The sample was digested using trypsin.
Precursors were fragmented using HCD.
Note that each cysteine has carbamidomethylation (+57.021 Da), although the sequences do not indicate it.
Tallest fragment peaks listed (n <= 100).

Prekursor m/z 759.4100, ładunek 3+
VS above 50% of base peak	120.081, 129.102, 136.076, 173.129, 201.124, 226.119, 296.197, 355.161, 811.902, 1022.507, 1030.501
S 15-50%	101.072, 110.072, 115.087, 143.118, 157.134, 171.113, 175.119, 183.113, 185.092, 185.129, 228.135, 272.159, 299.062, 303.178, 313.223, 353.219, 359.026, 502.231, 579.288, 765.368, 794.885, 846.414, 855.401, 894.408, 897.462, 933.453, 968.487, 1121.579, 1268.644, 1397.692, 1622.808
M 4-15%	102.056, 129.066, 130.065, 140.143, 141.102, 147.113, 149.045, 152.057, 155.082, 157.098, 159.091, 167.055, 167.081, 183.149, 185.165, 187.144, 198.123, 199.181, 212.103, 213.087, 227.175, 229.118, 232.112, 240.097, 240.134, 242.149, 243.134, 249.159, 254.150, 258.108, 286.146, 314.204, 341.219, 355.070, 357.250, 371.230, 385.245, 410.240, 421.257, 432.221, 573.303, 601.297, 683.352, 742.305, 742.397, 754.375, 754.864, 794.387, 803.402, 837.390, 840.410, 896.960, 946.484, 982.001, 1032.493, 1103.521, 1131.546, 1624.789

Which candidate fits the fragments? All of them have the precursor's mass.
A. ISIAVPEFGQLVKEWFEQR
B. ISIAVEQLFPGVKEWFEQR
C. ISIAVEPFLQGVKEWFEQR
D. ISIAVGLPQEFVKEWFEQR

ISIAVGLPQEFVKEWFEQR, labeled D. Matched b and y ion counts: 14 for A, 14 for B, 14 for C and 18 for D.

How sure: 0.99
Ions assigned:
  175.119 y1
  303.178 y2
  432.221 y3
  579.288 y4
  765.368 y5
  894.408 y6
  1022.507 y7
  1121.579 y8
  1268.644 y9
  1397.692 y10
  1622.808 y12
  811.902 y12^2
  896.960 y14^2
  946.484 y15^2
  982.001 y16^2
  201.124 b2
  314.204 b3
  385.245 b4
  754.375 y11-H2O^2
  754.864 y11-NH3^2
  183.113 b2-H2O
  296.197 b3-H2O
  173.129 a2
  357.250 a4
  129.102 int. VG-CO
  143.118 int. AV-CO
  157.098 int. VG
  157.134 int. IA-CO
  171.113 int. AV
  185.129 int. IA
  198.123 int. PQ-CO
  226.119 int. PQ
  228.135 int. AVG
  240.097 int. QE-H2O
  254.150 int. SIA-H2O
  258.108 int. QE
  272.159 int. SIA
  341.219 int. IAVG
  355.161 int. PQE
  371.230 int. SIAV
  502.231 int. PQEF
  601.297 int. PQEFV
  101.072 imm Q
  102.056 imm E
  120.081 imm F
  159.091 imm W
  897.462 y14^2 M+1